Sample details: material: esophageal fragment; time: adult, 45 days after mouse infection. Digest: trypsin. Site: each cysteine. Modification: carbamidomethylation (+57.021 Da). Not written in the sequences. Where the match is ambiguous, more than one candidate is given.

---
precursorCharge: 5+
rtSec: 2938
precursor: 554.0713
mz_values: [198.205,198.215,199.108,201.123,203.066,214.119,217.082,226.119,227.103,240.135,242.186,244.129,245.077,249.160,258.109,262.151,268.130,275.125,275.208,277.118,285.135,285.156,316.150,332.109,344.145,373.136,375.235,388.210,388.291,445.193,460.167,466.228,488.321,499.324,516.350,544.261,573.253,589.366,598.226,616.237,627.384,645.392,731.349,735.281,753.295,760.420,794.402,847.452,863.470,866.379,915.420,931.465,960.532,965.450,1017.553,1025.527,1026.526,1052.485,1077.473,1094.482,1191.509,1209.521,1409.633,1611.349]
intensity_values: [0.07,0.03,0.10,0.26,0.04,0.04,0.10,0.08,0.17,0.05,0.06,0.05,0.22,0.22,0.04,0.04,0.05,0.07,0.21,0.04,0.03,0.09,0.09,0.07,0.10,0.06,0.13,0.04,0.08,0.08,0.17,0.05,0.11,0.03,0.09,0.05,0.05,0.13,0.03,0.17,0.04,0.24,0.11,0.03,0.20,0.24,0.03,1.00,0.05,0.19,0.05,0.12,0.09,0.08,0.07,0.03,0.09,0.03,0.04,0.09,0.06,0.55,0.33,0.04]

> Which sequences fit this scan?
{"TVDEVLHHFESDPENGLSDEQIKK": "very high, 99%"}

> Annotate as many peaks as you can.
199.11  int. PE-CO
201.12  b2+
203.07  int. SD
217.08  int. ES
227.10  int. PE
242.19  int. IK
245.08  int. DE
258.11  int. EQ
275.13  int. HH
275.21  y2+
277.12  int. FE
285.14  int. HF
285.16  int. NGL
316.15  b3+
332.11  int. ESD
344.15  int. VDE
373.14  int. DEQ
388.21  int. LHH
388.29  y3+
445.19  b4+
460.17  int. SDEQ
499.32  y4-NH3+
516.35  y4+
544.26  b5+
627.38  y5-H2O+
645.39  y5+
760.42  y6+
794.40  b7+
847.45  y7+
866.38  b15-H2O++
931.47  b8+
960.53  y8+
1017.55  y9+
1409.63  b12+